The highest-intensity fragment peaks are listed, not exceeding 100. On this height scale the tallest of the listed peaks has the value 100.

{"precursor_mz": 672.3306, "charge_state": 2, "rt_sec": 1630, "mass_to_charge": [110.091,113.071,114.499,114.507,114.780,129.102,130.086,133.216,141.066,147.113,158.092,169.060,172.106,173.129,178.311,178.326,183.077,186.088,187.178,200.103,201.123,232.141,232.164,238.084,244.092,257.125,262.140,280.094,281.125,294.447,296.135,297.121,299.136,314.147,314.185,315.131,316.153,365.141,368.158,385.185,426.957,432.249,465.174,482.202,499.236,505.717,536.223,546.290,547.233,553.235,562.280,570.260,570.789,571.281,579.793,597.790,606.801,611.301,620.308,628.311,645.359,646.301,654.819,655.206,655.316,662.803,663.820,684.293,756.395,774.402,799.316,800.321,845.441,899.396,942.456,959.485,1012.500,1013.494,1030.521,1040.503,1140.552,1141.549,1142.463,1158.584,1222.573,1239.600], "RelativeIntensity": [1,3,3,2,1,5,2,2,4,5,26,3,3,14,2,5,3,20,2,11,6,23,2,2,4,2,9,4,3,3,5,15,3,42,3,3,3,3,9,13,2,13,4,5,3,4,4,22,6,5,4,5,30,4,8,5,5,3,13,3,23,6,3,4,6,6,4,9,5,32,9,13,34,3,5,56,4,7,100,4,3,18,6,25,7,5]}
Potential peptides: {"NAQANAEVNGLDK": "99%"}
Explained intensity: 71%
Bonds covered: 10 of 12
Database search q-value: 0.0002
Neutral mass: 1342.647 Da
Peak labels:
147.113  y1
262.140  y2
432.249  y4
546.290  y5
645.359  y6
774.402  y7
845.441  y8
959.485  y9
1030.521  y10
1158.584  y11
579.793  y11²⁺
186.088  b2
314.147  b3
385.185  b4
570.260  b6
129.102  y1-H2O
130.086  y1-NH3
756.395  y7-H2O
942.456  y9-NH3
1012.500  y10-H2O
1013.494  y10-NH3
1141.549  y11-NH3
570.789  y11-H2O²⁺
571.281  y11-NH3²⁺
606.801  y12-NH3²⁺
169.060  b2-NH3
296.135  b3-H2O
297.121  b3-NH3
368.158  b4-NH3
482.202  b5-NH3
553.235  b6-NH3
158.092  a2
663.820  prec-NH3²⁺
200.103  internal AQ
257.125  internal ANA
315.131  internal NAE

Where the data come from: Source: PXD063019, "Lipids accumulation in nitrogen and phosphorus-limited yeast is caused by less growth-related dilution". The study's record names Yarrowia lipolytica and Rhodotorula toruloides. Digestion: trypsin. Peptide fragmentation: HCD.